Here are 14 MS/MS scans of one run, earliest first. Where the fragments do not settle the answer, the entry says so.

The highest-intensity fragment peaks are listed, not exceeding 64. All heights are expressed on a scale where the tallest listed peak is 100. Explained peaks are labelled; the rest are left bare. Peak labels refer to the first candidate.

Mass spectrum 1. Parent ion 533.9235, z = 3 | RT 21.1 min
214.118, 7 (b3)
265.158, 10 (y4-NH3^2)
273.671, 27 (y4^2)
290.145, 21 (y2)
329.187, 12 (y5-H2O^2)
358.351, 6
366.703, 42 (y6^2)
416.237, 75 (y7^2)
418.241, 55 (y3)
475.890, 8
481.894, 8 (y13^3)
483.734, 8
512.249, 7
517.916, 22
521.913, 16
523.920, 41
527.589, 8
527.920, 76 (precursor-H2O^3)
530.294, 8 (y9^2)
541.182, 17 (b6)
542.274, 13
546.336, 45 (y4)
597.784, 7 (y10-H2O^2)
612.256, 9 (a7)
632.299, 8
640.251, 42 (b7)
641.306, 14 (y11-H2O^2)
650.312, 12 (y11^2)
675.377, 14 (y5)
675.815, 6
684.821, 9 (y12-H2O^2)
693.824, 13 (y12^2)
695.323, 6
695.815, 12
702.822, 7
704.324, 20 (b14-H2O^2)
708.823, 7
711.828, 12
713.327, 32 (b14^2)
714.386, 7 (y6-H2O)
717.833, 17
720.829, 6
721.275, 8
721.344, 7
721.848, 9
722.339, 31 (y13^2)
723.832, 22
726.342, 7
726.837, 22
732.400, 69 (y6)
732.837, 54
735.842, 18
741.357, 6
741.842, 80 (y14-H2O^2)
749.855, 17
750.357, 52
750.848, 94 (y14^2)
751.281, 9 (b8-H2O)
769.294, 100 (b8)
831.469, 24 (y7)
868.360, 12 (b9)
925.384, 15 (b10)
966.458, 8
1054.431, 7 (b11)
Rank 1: VGGSSEVEVGEKKDR, carrying an aluminium ion in place of three protons (+23.958 Da) at an undetermined site
Assignment confidence: 0.90
Protein match: Mitochondrial heat shock protein 60-like protein (CTHT_0006080, G0RYB3) | Residues: 408-422

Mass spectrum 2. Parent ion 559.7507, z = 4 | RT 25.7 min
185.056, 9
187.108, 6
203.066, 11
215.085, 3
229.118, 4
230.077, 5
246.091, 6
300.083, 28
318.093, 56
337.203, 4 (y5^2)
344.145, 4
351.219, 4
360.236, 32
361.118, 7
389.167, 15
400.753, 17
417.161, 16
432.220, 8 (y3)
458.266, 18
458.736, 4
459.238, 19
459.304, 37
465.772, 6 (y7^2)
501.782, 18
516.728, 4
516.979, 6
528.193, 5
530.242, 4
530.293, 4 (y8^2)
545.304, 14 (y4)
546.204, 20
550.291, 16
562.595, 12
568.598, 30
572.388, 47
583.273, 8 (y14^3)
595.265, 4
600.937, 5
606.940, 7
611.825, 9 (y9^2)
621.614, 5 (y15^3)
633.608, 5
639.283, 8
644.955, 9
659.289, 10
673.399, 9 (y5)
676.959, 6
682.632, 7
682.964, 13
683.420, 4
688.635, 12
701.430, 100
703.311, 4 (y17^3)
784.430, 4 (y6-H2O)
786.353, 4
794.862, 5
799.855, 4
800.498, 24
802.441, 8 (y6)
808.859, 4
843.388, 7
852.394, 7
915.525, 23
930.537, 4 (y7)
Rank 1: GAMNDPSTSEYEKEKLQER plus an aluminium ion in place of three protons (+23.958 Da), site not determined
Assignment confidence: 0.40

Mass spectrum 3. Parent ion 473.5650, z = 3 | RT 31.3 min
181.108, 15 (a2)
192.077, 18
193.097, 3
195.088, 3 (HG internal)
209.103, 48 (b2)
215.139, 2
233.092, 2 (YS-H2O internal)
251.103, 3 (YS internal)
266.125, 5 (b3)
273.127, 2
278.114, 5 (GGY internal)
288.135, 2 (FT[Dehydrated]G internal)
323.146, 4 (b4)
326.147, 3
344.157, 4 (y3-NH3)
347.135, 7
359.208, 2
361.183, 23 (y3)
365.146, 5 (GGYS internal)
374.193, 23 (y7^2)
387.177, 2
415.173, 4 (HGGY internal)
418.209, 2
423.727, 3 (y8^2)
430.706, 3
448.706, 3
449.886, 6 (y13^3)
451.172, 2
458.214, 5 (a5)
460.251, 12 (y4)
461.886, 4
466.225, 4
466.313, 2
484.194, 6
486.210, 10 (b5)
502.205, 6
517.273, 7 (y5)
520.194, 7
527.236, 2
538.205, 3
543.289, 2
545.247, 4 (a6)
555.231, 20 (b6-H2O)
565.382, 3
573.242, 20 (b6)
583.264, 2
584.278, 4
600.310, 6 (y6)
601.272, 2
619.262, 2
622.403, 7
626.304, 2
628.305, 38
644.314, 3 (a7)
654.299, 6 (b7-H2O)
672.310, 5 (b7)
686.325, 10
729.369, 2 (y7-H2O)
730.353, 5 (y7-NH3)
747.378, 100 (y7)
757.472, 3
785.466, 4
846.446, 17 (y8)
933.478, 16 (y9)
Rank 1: AHGGYSVFT[Dehydrated]GVGER
Assignment confidence: 0.90
Chemical formula: C63H91N19O19 | Calculated monoisotopic mass: 1417.6739 Da | Precursor error: -0.5 ppm | Protein match: ATP synthase subunit beta (CTHT_0006240, G0RYC9) | Residues: 219-232

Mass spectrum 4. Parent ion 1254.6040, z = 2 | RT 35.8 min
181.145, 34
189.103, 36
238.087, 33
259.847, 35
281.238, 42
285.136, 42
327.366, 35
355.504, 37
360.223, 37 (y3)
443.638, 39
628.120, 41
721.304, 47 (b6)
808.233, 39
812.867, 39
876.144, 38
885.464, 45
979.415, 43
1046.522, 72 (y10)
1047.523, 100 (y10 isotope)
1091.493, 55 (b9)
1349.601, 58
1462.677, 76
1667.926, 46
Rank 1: SVEMHHEQLAEGLPGDNVGFNVK as its M+1 isotope
Assignment confidence: 0.60

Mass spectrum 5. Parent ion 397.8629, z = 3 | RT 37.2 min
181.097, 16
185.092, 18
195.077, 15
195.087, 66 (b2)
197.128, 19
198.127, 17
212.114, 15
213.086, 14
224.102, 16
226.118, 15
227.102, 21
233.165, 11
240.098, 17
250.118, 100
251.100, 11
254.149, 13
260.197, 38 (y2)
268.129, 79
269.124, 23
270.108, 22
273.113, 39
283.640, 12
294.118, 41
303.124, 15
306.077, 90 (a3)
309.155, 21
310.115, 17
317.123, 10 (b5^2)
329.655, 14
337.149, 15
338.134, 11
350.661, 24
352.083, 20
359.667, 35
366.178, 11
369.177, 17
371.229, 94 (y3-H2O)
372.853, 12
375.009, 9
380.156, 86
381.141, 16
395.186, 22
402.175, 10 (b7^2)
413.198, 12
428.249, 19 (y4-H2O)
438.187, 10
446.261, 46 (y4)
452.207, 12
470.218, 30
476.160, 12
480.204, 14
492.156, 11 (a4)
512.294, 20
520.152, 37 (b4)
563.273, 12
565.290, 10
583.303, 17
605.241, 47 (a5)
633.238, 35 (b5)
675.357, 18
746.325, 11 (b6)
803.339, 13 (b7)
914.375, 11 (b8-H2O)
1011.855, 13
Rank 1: GHDWIIGEIK, carrying an aluminium ion in place of three protons (+23.958 Da) at an undetermined site
Assignment confidence: 0.90
Protein match: NADH dehydrogenase [ubiquinone] flavoprotein 1, mitochondrial (CTHT_0040970, G0SA46) | Residues: 95-104

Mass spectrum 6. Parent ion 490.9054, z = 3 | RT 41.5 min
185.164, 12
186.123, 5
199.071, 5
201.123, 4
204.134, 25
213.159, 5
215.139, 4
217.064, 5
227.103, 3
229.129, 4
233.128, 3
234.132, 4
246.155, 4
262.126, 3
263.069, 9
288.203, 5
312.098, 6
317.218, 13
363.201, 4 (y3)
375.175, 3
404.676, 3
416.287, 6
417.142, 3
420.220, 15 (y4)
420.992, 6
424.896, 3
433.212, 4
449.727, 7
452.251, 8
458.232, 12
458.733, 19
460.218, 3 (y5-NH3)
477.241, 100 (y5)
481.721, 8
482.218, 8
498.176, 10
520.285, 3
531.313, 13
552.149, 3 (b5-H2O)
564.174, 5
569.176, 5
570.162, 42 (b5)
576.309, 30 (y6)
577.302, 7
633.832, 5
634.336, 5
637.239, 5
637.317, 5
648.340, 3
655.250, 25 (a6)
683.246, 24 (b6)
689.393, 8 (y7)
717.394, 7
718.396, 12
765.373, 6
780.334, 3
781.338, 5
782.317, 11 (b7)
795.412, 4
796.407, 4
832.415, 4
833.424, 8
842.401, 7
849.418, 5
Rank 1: SDIDDIVLVGGSTR with an aluminium ion in place of three protons (+23.958 Da); the site is not settled
Assignment confidence: 0.90
Protein match: Endoplasmic reticulum chaperone BiP (CTHT_0044200, G0S916) | Residues: 364-377

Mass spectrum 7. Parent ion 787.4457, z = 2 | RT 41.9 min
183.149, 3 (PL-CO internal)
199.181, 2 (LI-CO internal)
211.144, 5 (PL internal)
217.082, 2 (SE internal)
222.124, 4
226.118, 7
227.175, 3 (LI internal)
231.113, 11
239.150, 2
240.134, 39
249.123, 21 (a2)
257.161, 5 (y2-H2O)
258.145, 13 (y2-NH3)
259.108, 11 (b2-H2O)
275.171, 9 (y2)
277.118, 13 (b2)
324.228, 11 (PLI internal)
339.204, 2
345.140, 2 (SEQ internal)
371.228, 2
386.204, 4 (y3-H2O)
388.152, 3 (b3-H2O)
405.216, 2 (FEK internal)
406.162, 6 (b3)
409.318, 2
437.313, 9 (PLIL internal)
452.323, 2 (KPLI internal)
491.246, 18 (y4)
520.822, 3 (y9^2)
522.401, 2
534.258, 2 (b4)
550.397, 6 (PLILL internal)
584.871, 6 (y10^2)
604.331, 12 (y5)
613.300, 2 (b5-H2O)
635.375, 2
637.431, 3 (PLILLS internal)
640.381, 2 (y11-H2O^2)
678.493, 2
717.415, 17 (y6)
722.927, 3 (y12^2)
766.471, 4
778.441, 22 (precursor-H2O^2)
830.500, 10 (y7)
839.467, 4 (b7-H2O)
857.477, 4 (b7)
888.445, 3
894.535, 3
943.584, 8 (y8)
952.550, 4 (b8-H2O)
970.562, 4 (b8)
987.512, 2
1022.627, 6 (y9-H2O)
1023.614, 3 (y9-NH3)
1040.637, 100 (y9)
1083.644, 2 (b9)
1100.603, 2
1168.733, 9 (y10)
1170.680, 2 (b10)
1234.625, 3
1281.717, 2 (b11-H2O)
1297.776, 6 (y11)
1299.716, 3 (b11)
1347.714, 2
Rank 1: EFEKPLILLSEQK
Assignment confidence: 0.99
Chemical formula: C73H120N16O22 | Calculated monoisotopic mass: 1572.8763 Da | Precursor error: +0.3 ppm | Protein match: Mitochondrial heat shock protein 60-like protein (CTHT_0006080, G0RYB3) | Residues: 240-252 | Termini: one end was not made by the enzyme

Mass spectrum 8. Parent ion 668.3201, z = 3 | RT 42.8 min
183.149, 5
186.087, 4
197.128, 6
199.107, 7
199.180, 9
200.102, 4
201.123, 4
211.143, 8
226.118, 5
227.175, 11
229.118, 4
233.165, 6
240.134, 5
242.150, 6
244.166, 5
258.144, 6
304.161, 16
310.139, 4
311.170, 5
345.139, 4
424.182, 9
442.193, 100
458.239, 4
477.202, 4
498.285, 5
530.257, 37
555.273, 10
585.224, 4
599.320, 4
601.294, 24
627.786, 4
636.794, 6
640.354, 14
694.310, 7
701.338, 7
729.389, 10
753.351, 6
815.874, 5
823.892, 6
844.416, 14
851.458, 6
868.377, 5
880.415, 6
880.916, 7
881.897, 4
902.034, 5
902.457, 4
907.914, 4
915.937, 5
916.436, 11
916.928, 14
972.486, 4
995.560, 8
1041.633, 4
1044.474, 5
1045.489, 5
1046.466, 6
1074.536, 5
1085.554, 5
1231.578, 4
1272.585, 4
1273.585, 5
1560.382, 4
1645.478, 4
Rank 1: unassigned

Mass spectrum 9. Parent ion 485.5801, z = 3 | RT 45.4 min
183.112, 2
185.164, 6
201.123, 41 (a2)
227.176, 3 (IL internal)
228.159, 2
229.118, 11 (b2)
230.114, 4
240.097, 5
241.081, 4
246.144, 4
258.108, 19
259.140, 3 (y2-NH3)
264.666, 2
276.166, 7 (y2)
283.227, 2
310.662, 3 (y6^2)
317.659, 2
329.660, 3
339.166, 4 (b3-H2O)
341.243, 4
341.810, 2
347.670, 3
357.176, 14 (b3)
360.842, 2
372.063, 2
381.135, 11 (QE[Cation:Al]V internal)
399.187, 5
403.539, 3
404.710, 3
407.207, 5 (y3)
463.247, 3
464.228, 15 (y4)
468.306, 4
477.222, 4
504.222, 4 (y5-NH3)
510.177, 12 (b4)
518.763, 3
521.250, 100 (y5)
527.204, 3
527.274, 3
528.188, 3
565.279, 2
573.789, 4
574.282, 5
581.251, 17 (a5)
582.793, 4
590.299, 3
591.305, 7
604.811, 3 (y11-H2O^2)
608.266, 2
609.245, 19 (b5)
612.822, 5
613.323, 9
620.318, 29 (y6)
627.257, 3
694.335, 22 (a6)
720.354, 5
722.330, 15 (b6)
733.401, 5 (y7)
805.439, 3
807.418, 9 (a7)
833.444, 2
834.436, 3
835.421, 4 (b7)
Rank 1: DIQEVILVGGMTR, carrying an aluminium ion in place of three protons (+23.958 Da) at an undetermined site
Assignment confidence: 0.90
Protein match: Iron-sulfur cluster biogenesis chaperone, mitochondrial (CTHT_0033740, G0S5V3) | Residues: 367-379

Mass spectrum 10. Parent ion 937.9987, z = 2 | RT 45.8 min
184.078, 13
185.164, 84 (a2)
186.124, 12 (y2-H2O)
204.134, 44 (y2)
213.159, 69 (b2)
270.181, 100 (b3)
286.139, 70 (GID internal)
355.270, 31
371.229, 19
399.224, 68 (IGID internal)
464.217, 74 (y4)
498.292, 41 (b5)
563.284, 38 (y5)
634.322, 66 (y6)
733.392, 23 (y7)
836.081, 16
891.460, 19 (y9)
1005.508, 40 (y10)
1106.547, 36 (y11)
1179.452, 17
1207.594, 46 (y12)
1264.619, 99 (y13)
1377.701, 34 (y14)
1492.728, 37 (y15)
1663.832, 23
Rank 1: VIGIDLGTTNSAVAVMEGK
Assignment confidence: 0.99
Chemical formula: C80H139N21O28S | Calculated monoisotopic mass: 1873.9819 Da | Precursor error: +0.5 ppm | Protein match: Iron-sulfur cluster biogenesis chaperone, mitochondrial (CTHT_0033740, G0S5V3) | Residues: 43-61 | Termini: one end was not made by the enzyme

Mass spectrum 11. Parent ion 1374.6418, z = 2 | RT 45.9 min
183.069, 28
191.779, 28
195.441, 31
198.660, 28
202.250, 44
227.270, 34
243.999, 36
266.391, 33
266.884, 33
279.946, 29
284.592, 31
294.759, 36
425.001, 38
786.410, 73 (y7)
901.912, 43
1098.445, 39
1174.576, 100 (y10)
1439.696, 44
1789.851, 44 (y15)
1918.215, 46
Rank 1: NVFENPAWYTSYTPYQPEISQGR as its M+1 isotope
Assignment confidence: 0.60

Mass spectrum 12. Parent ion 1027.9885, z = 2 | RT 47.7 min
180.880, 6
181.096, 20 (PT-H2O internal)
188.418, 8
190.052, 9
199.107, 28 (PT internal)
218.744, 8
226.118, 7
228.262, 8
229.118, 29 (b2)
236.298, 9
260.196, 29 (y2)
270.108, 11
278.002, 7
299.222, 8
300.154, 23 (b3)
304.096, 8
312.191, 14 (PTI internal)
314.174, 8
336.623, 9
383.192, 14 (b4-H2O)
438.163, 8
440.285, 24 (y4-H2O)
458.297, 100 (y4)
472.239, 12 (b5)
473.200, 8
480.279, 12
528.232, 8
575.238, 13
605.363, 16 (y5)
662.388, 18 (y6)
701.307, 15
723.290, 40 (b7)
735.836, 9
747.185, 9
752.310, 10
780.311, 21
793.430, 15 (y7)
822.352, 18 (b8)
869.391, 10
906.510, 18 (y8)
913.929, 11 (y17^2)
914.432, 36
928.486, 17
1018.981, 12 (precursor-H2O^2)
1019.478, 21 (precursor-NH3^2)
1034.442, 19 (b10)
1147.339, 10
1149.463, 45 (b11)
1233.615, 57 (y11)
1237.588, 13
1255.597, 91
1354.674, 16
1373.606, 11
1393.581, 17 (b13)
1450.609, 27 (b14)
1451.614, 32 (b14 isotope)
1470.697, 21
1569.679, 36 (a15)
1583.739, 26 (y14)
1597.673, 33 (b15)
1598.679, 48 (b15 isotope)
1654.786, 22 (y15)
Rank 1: IDATANDVPDDIMGFPTIK with a sodium ion in place of a proton (+21.982 Da); the site is not settled
Assignment confidence: 0.90
Protein match: Protein disulfide-isomerase (CTHT_0067360, G0SGS2) | Residues: 416-434

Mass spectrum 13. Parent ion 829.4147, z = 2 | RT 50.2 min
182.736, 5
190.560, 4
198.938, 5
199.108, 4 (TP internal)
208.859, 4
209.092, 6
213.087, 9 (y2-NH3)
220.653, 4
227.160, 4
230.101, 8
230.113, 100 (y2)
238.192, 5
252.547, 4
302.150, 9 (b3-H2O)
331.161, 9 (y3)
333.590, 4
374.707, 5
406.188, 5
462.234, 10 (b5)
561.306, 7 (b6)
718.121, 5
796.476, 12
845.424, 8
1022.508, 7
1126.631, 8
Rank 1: ATFAAVANTYGFLTPN
Assignment confidence: 0.90
Chemical formula: C77H112N18O23 | Calculated monoisotopic mass: 1656.8148 Da | Precursor error: +0.0 ppm | Protein match: Small ribosomal subunit protein uS5 (CTHT_0047910, G0SAV4) | Residues: 221-236 | Termini: one end was not made by the enzyme

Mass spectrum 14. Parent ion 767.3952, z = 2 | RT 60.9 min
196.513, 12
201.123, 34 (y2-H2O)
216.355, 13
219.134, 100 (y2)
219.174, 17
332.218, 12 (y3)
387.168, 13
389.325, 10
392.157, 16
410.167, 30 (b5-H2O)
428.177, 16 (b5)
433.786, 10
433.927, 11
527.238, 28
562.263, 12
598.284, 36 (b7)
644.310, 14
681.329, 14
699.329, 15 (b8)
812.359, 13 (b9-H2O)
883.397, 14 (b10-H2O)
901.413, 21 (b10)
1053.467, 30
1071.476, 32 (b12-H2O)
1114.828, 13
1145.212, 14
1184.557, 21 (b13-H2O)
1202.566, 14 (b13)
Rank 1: DGPSAGITMATSLLSL
Assignment confidence: 0.90
Chemical formula: C65H112N16O24S | Calculated monoisotopic mass: 1532.7756 Da | Precursor error: +0.2 ppm | Protein match: Lon protease homolog, mitochondrial (PIM1, G0S8D7) | Residues: 1004-1019 | Termini: one end was not made by the enzyme

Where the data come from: Derived from Thermochaetoides thermophila. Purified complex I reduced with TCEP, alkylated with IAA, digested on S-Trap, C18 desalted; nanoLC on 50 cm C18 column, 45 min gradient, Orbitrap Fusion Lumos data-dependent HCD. Sample details: material: purified mitochondrial complex I. Peptides were produced with trypsin as the protease. Instrument: Orbitrap Fusion Lumos, HCD.